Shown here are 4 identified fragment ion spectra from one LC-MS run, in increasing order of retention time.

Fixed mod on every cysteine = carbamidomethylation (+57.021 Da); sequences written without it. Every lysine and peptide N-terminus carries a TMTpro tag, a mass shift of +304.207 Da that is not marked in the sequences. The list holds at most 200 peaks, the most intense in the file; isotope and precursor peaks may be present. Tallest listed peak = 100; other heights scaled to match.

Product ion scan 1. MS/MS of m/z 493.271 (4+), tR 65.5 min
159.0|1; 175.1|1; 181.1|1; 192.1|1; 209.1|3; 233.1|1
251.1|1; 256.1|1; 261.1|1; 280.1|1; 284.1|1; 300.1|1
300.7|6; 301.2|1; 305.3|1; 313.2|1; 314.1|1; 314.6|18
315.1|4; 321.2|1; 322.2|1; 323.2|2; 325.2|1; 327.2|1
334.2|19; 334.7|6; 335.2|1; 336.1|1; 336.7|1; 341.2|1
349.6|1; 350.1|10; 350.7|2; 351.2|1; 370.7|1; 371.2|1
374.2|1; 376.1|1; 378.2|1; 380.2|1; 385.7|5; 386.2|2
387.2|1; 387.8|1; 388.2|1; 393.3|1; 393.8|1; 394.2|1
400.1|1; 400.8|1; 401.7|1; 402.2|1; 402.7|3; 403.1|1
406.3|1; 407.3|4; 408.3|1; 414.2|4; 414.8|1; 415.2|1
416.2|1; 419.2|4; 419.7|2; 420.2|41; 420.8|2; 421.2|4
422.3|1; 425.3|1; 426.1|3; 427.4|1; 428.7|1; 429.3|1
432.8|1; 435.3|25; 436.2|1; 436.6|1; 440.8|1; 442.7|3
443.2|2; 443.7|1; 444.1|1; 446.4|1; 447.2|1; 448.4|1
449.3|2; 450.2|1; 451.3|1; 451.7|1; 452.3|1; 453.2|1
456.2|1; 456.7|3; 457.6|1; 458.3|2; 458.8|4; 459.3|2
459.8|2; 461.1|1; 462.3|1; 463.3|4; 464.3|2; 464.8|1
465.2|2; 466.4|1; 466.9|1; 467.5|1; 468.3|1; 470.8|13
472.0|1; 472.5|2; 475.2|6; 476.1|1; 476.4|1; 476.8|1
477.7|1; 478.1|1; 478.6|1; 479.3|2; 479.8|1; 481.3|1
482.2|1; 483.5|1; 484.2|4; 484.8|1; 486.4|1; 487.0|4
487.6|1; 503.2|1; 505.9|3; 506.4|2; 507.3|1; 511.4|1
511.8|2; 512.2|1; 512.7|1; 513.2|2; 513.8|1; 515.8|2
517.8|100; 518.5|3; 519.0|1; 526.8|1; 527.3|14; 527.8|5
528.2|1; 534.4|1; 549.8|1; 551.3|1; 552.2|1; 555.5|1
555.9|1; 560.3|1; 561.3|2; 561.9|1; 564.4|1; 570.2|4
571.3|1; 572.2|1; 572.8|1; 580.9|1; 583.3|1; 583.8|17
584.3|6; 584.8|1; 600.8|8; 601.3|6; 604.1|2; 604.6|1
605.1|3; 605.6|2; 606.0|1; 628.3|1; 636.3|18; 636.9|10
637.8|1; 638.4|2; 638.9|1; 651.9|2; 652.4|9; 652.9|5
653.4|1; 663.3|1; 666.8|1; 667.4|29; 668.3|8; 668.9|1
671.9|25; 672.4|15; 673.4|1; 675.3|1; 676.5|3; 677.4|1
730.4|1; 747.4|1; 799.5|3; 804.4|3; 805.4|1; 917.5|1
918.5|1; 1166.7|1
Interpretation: DAHAAGLILHPYTMR - 99%
Theoretical neutral mass: 1969.0528 Da; Explained intensity: 60%; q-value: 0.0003; From protein: glycerophosphodiester phosphodiesterase (KY5_1352c, A0A291Q3N0); Position in protein: 324-338; Protein's organism: Streptomyces formicae
Assigned peaks: 517.8 y14^3, 420.2 b1, 667.4 y5, 435.3 b10^3, 671.9 y12^2, 334.2 y5^2, 636.3 y11^2, 314.6 b3^2, 583.8 b9^2, 527.3 b8^2, 470.8 b7^2, 350.1 b4^2, 652.4 b10^2, 668.3 y5 M+1, 600.8 y10^2, 385.7 b5^2, 414.2 b6^2, 463.3 a2, 570.2 y4, 407.3 y3, 804.4 y6, 402.7 y6^2, 515.8 y8^2, 571.3 y4 M+1, 805.4 y6 M+1, 408.3 y3 M+1

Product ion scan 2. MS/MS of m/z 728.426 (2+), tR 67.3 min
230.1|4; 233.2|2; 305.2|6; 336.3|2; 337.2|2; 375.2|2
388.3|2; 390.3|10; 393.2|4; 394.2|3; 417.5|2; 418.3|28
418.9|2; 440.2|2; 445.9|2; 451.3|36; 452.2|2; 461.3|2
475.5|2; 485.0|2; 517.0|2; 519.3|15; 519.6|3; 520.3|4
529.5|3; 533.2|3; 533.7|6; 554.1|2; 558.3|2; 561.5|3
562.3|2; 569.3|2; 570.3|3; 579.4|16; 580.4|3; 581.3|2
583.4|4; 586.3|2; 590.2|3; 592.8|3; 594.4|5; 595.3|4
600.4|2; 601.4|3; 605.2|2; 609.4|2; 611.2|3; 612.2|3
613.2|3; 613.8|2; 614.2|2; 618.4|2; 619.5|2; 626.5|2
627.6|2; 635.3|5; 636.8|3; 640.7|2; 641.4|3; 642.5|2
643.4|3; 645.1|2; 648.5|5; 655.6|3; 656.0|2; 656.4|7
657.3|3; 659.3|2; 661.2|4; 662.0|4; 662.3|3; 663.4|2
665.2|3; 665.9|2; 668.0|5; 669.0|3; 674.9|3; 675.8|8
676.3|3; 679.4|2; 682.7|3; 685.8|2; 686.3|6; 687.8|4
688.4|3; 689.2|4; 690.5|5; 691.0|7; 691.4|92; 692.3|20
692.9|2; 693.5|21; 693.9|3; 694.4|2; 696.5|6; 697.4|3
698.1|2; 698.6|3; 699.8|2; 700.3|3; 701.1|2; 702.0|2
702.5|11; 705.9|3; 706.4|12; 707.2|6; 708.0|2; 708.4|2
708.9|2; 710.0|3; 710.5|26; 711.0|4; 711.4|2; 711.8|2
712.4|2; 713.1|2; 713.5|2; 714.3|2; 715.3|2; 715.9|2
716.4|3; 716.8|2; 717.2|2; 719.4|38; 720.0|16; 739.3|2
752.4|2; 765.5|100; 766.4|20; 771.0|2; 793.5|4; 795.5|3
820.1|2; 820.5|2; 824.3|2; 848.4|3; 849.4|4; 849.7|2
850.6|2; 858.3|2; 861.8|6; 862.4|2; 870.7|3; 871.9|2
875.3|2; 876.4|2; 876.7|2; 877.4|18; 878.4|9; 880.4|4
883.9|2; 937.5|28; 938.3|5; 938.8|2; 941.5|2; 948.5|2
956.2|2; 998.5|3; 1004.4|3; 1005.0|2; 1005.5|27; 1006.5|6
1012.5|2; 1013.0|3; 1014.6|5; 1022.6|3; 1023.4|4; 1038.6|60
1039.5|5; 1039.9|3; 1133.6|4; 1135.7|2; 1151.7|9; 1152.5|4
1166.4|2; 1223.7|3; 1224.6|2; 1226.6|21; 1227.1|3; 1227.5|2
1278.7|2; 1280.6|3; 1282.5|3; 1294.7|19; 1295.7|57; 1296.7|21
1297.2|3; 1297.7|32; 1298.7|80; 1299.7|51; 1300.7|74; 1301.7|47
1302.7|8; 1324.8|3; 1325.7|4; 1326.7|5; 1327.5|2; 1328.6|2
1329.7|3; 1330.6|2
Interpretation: LTGDWQK - 99%
Theoretical neutral mass: 1454.8379 Da; Explained intensity: 36%; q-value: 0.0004; From protein: Small ribosomal subunit protein bS16 (rpsP, A0A291QH74); Position in protein: 76-82; Protein's organism: Streptomyces formicae
Assigned peaks: 765.5 y3, 691.4 b4, 1038.6 y6, 719.4 p-H2O^2, 451.3 y1, 418.3 b1, 937.5 y5, 1005.5 b6, 692.3 b4 M+1, 766.4 y3 M+1, 877.4 b5, 579.4 y2, 519.3 b2, 390.3 a1, 878.4 b5 M+1, 1006.5 b6 M+1, 1039.5 y6 M+1, 938.3 y5 M+1, 880.4 y4, 580.4 y2 M+1, 452.2 y1 M+1, 558.3 b3-H2O

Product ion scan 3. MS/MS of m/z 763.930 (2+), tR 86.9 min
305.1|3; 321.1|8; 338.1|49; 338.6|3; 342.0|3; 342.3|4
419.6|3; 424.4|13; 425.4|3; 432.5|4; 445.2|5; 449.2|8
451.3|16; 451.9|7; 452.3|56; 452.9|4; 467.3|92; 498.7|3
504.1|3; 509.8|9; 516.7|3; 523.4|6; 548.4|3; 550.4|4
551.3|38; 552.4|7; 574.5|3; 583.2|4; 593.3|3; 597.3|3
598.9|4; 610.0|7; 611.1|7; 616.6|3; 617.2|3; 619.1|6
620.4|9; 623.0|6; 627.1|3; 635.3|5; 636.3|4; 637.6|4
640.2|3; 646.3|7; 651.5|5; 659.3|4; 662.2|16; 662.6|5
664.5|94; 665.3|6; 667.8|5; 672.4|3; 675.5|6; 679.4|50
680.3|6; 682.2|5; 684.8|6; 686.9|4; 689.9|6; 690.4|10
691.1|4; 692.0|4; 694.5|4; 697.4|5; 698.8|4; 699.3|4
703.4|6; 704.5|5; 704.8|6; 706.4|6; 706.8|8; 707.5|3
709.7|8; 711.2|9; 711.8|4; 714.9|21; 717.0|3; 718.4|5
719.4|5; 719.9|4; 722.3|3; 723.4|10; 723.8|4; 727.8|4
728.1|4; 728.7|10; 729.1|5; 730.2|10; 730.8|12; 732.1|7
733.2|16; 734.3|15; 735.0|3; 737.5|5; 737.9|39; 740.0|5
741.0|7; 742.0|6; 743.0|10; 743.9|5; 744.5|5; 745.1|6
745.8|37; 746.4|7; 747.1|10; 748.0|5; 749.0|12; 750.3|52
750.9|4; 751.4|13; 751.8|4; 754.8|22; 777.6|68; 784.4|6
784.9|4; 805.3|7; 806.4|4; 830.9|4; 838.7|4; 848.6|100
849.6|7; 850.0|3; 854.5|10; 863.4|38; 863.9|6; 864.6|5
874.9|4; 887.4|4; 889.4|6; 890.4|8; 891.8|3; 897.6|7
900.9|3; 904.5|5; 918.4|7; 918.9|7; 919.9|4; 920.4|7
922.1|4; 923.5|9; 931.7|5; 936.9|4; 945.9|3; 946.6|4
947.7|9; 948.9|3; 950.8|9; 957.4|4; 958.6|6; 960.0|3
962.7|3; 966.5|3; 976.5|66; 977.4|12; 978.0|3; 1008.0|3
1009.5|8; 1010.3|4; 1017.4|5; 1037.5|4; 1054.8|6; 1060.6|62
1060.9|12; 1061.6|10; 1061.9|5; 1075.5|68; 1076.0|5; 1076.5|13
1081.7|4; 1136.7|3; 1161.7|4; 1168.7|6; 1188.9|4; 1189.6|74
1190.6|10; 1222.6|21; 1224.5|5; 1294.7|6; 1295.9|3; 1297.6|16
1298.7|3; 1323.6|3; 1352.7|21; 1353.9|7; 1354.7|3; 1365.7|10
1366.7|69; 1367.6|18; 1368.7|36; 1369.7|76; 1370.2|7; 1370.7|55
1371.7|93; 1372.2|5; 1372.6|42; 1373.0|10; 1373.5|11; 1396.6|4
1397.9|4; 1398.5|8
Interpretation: FVLIAPDEYR - 99%
Theoretical neutral mass: 1525.8465 Da; Explained intensity: 43%; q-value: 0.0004
Assigned peaks: 848.6 b5, 664.5 b3, 467.3 y3, 1189.6 b8, 1075.5 y9, 777.6 b4, 976.5 y8, 1060.6 b7, 452.3 b1, 750.3 y6, 679.4 y5, 338.1 y2, 863.4 y7, 551.3 b2, 754.8 p-H2O^2, 1352.7 b9, 733.2 y6-NH3, 662.2 y5-NH3, 424.4 a1, 977.4 y8 M+1, 1190.6 b8 M+1, 321.1 y2-NH3, 849.6 b5 M+1, 552.4 b2 M+1, 523.4 a2, 680.3 y5 M+1, 665.3 b3 M+1

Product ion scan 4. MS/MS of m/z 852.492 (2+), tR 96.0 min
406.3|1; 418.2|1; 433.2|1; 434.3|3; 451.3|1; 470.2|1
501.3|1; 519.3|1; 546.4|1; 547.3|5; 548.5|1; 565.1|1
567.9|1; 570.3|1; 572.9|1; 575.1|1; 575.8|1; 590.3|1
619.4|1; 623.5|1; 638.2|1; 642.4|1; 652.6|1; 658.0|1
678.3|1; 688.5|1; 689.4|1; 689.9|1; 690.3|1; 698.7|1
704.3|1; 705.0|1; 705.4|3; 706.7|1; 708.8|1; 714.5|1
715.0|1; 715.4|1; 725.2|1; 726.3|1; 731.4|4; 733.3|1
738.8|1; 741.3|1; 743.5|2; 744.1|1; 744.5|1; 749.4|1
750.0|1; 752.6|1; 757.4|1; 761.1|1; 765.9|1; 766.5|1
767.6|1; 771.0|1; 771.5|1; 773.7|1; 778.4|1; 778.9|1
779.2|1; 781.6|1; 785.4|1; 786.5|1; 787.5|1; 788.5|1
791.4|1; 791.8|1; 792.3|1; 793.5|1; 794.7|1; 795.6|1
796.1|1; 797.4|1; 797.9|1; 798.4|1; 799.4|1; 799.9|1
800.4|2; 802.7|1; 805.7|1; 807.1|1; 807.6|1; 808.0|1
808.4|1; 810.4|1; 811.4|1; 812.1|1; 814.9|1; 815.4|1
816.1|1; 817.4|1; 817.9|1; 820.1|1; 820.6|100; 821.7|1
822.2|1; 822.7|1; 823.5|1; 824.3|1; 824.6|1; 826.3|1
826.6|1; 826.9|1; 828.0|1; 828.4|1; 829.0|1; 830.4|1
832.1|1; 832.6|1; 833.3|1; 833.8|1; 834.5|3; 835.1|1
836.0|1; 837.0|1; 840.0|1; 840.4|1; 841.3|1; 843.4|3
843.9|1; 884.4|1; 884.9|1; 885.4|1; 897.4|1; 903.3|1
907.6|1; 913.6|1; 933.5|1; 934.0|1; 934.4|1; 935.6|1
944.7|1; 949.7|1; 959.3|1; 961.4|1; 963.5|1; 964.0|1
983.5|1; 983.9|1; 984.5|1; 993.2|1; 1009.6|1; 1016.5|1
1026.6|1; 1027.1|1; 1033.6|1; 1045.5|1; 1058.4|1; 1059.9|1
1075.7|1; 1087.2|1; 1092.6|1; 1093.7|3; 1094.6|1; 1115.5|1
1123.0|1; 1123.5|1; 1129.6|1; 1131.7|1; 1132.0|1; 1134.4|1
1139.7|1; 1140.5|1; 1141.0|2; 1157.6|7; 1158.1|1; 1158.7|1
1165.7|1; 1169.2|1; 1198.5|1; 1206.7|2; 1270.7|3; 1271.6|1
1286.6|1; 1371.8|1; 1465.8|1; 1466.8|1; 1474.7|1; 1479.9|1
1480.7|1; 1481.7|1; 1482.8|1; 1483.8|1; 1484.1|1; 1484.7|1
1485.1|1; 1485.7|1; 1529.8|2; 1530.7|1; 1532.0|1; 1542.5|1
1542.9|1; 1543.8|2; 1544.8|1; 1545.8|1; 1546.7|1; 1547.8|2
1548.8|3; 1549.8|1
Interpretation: ELPVGLLLM[Oxidation]AGDR - 90%
Theoretical neutral mass: 1702.9612 Da; Explained intensity: 10%; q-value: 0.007; From protein: N-carbamoylputrescine amidase (KY5_6137c, A0A291QI86); Position in protein: 419-431; Protein's organism: Streptomyces formicae
Assigned peaks: 1157.6 y11, 547.3 b2, 1270.7 y12, 434.3 b1, 843.4 p-H2O^2, 1529.8 b12, 1530.7 b12 M+1, 1271.6 y12 M+1, 548.5 b2 M+1

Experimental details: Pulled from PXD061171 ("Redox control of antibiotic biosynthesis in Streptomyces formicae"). Material from Streptomyces formicae was analysed. Conditions of this sample: material: whole-cell biomass; medium: SFM agar; time: 5 days growth. The digestion used trypsin. Instrument = Orbitrap Eclipse; fragmentation = CID. Expect fragment mass errors of up to 0.5 m/z.